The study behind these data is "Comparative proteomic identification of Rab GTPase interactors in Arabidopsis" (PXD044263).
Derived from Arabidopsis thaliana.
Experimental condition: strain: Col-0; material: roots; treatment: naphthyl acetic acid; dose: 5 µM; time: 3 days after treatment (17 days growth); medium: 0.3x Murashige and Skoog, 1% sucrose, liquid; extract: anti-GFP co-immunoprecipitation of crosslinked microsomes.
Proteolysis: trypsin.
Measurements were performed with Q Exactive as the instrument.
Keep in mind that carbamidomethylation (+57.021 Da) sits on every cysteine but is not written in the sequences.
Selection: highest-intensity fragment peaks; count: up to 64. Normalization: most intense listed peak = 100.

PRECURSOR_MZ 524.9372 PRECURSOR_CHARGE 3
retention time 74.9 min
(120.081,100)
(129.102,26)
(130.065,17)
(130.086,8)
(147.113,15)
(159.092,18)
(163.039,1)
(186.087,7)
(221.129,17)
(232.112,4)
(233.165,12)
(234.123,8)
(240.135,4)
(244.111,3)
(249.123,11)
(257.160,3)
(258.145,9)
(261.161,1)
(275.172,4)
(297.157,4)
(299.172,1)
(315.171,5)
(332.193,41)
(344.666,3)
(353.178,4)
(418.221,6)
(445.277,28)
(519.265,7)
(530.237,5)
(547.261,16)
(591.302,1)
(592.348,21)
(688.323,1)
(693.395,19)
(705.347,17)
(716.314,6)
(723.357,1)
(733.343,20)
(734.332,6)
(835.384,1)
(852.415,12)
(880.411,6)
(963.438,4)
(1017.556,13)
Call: NFREWFTFIGQK (99%)
Mods: none
Calculated monoisotopic mass: 1571.7885 Da
Error: +0.8 ppm
Share of listed intensity explained: 88%
Backbone bonds with an ion: 9 of 11
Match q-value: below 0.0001
Order not fixed by the main ion series: N1-R3
Interpreted peaks:
y(1)	147.113
y(2)	275.172
y(3)	332.193
y(4)	445.277
y(5)	592.348
y(6)	693.395
b(3)	418.221
b(4)	547.261
b(5)	733.343
b(6)	880.411
y(1)-H2O	129.102
y(1)-NH3	130.086
y(2)-H2O	257.160
y(2)-NH3	258.145
y(3)-NH3	315.171
b(2)-H2O	244.111
b(4)-NH3	530.237
b(5)-NH3	716.314
b(7)-H2O	963.438
a(2)	234.123
a(5)	705.347
a(6)	852.415
precursor-NH3 3+	519.265
internal-GQ	186.087
internal-FT-CO	221.129
internal-FI-CO	233.165
internal-FT	249.123
internal-FI	261.161
internal-IGQ	299.172
immonium F	120.081
immonium W	159.092